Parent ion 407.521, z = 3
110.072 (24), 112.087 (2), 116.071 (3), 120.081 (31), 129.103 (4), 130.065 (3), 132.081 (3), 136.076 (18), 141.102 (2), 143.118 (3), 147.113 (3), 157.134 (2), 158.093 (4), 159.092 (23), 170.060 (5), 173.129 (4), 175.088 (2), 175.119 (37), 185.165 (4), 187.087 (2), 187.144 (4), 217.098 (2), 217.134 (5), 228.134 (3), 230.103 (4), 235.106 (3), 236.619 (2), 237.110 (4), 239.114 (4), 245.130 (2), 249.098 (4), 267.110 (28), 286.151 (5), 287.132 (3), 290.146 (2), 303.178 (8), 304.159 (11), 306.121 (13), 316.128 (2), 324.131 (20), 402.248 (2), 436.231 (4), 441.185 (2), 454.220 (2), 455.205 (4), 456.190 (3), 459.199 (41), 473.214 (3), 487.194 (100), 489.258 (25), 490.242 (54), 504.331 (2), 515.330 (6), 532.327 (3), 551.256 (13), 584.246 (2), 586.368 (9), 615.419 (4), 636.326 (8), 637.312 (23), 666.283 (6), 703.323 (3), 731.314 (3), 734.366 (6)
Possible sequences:
1. HEGYPFWQ[Deamidated]R (good, 95%)
Modifications: deamidation on Q8
Molecular formula: C58H73N15O15
Cleavages seen: 7 of 8
Protein match: Sodium stibogluconate resistance protein (Tb07.27E10.660, Q57ZF5)
Taxon: Trypanosoma brucei
Order not shown by the fragments: H1-E2
Assignments: {"110.07": "immonium H", "112.09": "immonium R-NH3", "120.08": "immonium F", "136.08": "immonium Y", "158.09": "y1-NH3", "159.09": "immonium W", "175.12": "y1", "217.13": "int(PF-CO)", "237.11": "y3-NH3 2+", "239.11": "a2", "245.13": "int(PF)", "249.10": "b2-H2O", "267.11": "b2", "286.15": "y2-H2O", "287.13": "y2-NH3", "304.16": "y2", "306.12": "b3-H2O", "316.13": "int(WQ[Deamidated])", "324.13": "b3", "459.20": "b7 2+", "473.21": "y3-NH3", "487.19": "b4", "490.24": "y3", "584.25": "b5", "637.31": "y4", "703.32": "a6", "731.31": "b6", "734.37": "y5"}

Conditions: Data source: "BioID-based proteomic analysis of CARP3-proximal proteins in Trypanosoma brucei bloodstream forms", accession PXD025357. Sample origin: Trypanosoma brucei. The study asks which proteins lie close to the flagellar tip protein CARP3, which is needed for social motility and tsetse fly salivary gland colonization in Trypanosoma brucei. The sample: material: cells; time: bloodstream form. Protein cleavage by trypsin. Measured on Q Exactive. Peaks come from MaxQuant's processed lists, in which most multiply charged fragments are given as 1+.